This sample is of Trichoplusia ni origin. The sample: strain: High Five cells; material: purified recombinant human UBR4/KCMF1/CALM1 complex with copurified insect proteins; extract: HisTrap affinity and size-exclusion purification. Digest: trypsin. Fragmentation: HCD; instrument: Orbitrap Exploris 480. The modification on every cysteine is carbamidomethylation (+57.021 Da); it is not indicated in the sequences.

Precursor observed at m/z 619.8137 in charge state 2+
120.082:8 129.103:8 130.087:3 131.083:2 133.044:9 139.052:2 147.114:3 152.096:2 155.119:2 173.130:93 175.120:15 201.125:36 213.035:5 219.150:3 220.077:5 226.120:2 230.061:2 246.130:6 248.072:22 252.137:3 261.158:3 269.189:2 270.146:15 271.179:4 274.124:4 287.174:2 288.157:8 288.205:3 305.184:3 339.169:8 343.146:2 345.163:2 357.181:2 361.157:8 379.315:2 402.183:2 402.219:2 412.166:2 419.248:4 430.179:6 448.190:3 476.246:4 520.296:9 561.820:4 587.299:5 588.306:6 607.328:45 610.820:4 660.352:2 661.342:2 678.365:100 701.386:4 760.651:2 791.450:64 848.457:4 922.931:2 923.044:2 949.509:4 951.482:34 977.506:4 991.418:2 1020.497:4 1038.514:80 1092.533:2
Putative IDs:
1. SLSCLASTMIR, probability 99%
Explained intensity: 85%
Backbone bonds with an ion: 9 of 10
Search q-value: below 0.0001
From protein: Replication protein A subunit (LOC113498438, A0A7E5W1Q7)
Protein's organism: Trichoplusia ni
Order not fixed by the main ion series: S1-L2
What each peak is:
678.37 → y6
173.13 → a2
1038.51 → y9
791.45 → y7
607.33 → y5
201.13 → b2
951.48 → y8
248.07 → internal SC
175.12 → y1
270.15 → b3-H2O
520.30 → y4
133.04 → Imm-C(cam)
288.16 → b3
361.16 → internal LSC
430.18 → b4-H2O
246.13 → internal CL-CO
220.08 → internal SC-CO
271.18 → y2-NH3
419.25 → y3
610.82 → precursor-H2O++
274.12 → internal CL
1020.50 → y9-H2O
476.25 → y8++
448.19 → b4
288.21 → y2
345.16 → internal CLA
661.34 → y6-NH3
660.35 → y6-H2O
343.15 → internal LSC-H2O
402.22 → y3-NH3
230.06 → internal SC-H2O